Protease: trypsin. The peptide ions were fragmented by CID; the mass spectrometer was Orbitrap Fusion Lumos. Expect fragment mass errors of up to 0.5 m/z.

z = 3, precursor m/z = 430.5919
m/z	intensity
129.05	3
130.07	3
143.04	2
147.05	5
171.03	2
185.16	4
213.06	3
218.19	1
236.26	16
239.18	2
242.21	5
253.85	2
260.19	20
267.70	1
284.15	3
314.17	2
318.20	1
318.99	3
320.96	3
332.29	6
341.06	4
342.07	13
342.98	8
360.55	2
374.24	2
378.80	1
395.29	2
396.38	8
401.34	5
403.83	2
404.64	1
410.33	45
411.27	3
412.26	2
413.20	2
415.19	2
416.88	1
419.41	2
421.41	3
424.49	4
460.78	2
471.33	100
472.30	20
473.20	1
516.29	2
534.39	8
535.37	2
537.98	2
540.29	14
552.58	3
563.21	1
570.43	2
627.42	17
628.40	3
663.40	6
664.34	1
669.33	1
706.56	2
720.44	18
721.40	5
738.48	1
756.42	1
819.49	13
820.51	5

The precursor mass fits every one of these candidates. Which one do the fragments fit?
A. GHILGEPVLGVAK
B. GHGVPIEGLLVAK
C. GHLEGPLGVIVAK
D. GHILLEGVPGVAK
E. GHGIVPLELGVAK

D, which is GHILLEGVPGVAK.

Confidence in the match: confident
Peak annotations: 147.05 (y1), 471.33 (y5), 236.26 (y5++), 570.43 (y6), 627.42 (y7), 314.17 (y7++), 756.42 (y8), 421.41 (b4), 534.39 (b5), 663.40 (b6), 332.29 (b6++), 720.44 (b7), 819.49 (b8), 410.33 (b8++), 472.30 (y5 M+1), 535.37 (b5 M+1), 628.40 (y7 M+1), 664.34 (b6 M+1), 721.40 (b7 M+1), 820.51 (b8 M+1)